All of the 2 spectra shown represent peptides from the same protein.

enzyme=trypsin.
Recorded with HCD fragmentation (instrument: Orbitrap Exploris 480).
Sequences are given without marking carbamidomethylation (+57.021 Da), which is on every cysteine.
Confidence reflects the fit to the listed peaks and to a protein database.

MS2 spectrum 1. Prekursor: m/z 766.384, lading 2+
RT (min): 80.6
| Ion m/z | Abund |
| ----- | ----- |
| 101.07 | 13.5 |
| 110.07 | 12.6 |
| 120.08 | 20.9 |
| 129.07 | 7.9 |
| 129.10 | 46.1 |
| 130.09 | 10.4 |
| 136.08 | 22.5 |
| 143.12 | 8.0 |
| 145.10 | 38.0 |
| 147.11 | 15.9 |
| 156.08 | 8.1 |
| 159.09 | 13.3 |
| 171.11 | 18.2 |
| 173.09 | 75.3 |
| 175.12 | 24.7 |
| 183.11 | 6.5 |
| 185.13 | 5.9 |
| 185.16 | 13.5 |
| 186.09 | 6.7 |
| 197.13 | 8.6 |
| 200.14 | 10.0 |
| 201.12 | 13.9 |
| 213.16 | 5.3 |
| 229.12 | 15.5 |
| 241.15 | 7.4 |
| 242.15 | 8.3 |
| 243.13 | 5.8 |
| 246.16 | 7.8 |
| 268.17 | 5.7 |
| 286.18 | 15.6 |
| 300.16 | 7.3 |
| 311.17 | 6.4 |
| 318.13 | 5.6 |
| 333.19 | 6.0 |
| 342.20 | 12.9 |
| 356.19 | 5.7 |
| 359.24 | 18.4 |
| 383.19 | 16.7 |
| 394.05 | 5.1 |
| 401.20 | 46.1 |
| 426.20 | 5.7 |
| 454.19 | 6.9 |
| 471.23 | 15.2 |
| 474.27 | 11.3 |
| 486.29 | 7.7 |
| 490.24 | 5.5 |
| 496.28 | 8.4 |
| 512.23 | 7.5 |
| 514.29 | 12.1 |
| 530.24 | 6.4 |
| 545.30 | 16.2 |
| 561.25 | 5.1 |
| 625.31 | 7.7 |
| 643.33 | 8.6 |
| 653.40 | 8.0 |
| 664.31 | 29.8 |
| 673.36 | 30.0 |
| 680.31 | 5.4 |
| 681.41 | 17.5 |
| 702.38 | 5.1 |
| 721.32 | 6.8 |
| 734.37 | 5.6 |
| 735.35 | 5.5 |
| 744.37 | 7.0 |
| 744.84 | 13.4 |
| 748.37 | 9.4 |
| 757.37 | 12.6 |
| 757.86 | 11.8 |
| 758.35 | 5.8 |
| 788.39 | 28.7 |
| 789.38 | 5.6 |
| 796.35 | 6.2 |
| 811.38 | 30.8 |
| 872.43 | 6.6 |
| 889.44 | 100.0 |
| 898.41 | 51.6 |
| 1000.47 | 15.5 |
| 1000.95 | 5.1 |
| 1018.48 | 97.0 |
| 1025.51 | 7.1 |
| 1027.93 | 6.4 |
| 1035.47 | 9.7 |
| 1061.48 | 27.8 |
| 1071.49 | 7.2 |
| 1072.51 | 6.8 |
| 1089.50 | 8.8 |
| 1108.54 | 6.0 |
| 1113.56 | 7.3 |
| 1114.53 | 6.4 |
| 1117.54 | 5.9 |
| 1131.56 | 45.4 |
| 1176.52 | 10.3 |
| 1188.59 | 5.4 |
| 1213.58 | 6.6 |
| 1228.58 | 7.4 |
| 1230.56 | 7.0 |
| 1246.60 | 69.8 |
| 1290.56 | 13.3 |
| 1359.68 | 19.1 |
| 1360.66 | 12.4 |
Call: TALDLETDQADIAR - firm, 99%
Explained peaks:
175.12: y1
246.16: y2
359.24: y3
474.27: y4
545.30: y5
673.36: y6
788.39: y7
889.44: y8
1018.48: y9
1131.56: y10
1246.60: y11
1359.68: y12
173.09: b2
286.18: b3
401.20: b4
514.29: b5
643.33: b6
1000.47: y9-H2O
1113.56: y10-H2O
1114.53: y10-NH3
1228.58: y11-H2O
268.17: b3-H2O
383.19: b4-H2O
496.28: b5-H2O
625.31: b6-H2O
145.10: a2
486.29: a5
757.37: parent-H2O^2
757.86: parent-NH3^2
185.13: int(AL)
201.12: int(LD-CO)
229.12: int(LD)
243.13: int(LE)
300.16: int(ALD)
342.20: int(LDL)
101.07: Q immonium
Probable second peptide in the scan: LGANDYSFGGNFNR [z=2] - b2 171.11, b3 242.15, b4 356.19, y7 811.38, y8 898.41, y9 1061.48, y11 1290.56

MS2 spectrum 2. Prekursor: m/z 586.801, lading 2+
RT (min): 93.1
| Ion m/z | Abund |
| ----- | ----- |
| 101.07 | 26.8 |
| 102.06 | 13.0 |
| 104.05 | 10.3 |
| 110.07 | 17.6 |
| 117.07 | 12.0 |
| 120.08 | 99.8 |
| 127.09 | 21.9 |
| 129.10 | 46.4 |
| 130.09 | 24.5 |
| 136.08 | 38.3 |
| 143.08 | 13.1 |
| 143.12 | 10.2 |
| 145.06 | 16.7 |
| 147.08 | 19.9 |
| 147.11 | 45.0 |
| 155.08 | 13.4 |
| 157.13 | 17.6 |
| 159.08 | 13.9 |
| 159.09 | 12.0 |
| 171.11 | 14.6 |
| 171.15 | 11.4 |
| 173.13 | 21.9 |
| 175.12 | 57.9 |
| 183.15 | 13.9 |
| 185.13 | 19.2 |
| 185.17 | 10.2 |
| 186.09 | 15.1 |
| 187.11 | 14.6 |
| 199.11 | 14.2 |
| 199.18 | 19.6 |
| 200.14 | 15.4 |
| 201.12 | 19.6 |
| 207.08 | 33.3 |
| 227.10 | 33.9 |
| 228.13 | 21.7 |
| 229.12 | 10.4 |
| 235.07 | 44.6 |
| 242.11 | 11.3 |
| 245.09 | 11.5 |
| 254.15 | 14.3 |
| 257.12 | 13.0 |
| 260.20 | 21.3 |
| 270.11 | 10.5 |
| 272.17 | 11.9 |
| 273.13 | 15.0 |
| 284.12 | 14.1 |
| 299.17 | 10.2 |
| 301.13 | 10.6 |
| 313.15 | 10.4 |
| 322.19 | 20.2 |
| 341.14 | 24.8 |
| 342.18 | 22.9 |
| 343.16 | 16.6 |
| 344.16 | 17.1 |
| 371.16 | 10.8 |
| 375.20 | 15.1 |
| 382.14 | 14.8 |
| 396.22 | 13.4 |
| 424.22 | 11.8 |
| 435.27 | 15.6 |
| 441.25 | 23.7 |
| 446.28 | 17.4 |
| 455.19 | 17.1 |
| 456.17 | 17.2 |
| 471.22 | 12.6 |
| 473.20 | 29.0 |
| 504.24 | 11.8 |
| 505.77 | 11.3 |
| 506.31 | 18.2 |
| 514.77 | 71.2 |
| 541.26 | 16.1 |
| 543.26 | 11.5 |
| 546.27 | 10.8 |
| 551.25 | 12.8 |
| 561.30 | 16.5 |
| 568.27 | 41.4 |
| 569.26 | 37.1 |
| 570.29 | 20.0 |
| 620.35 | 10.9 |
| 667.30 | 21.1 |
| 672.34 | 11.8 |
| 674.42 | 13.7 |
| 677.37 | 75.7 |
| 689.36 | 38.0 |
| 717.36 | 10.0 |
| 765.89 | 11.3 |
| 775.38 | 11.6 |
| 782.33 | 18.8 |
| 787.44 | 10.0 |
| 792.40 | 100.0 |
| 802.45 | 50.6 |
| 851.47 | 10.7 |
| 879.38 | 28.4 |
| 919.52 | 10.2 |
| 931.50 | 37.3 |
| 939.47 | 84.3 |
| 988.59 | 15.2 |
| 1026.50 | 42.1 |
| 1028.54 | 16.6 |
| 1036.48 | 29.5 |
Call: SGPELQDWLK - firm, 99%
Explained peaks:
147.11: y1
260.20: y2
446.28: y3
561.30: y4
689.36: y5
802.45: y6
931.50: y7
1028.54: y8
514.77: y8^2
145.06: b2
242.11: b3
371.16: b4
129.10: y1-H2O
130.09: y1-NH3
672.34: y5-NH3
505.77: y8-H2O^2
117.07: a2
343.16: a4
284.12: int(GPE)
101.07: Q immonium
102.06: E immonium
159.09: W immonium

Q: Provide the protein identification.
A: Type I restriction enzyme R subunit (hsdRch, Q1MKA9, Rhizobium johnstonii).

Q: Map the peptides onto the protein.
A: TALDLETDQADIAR (199-212), SGPELQDWLK (915-924).

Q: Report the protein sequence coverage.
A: A total of 24 of 1136 residues (2%).